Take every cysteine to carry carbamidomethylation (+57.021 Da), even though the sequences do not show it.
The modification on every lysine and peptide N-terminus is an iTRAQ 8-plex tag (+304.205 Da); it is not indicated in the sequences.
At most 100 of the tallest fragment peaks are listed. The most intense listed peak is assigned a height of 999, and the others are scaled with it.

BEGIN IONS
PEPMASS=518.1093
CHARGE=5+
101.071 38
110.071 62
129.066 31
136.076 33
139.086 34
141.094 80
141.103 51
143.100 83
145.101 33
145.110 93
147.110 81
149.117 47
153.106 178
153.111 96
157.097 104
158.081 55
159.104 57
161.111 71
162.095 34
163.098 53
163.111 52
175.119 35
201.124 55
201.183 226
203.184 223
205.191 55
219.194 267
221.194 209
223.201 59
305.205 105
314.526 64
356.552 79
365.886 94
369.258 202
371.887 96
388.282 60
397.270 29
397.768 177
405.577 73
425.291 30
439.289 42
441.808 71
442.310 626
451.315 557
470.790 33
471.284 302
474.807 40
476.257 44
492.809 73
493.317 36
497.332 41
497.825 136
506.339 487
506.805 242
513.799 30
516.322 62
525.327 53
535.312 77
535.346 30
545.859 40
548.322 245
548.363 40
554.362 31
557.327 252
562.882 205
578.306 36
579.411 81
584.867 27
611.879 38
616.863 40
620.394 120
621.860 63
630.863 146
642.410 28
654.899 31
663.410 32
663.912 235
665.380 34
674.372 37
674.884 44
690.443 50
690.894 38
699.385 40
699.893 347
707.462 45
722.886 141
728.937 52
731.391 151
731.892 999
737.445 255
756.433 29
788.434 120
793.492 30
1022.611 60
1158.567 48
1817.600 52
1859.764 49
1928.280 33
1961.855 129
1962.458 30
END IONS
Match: KGM[Oxidation]ATFSDLQKK 99%
Modifications: oxidation on M3
Elemental formula: C87[13C]28H196N28[15N]4O31S
Share of listed intensity explained: 53%
Backbone bonds with an ion: 11 of 11
Observed mass: 2585.510 Da
Order not fixed by the main ion series: none
Annotated peaks: 451.315 = y1; 442.310 = y2++; 506.339 = y3++; 562.882 = y4++; 620.394 = y5++; 663.912 = y6++; 737.445 = y7++; 369.258 = b1++; 397.768 = b2++; 471.284 = b3++; 506.805 = b4++; 557.327 = b5++; 630.863 = b6++; 674.372 = b7++; 731.892 = b8++; 788.434 = b9++; 497.825 = y3-NH3++; 554.362 = y4-NH3++; 611.879 = y5-NH3++; 654.899 = y6-H2O++; 728.937 = y7-NH3++; 548.322 = b5-H2O++; 621.860 = b6-H2O++; 665.380 = b7-H2O++; 722.886 = b8-H2O++; 101.071 = imm Q; 674.884 = b7++ M+1

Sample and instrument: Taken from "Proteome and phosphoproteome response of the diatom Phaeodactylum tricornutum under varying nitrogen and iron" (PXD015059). Sample origin: Phaeodactylum tricornutum. Trypsin digestion, iTRAQ 8-plex labelling, fractionation, IMAC phosphopeptide enrichment for phospho runs, LC-MS/MS on LTQ Orbitrap Velos or Velos Pro. Experimental condition: material: cells; fraction: fraction 1. Data were collected on LTQ Orbitrap Velos.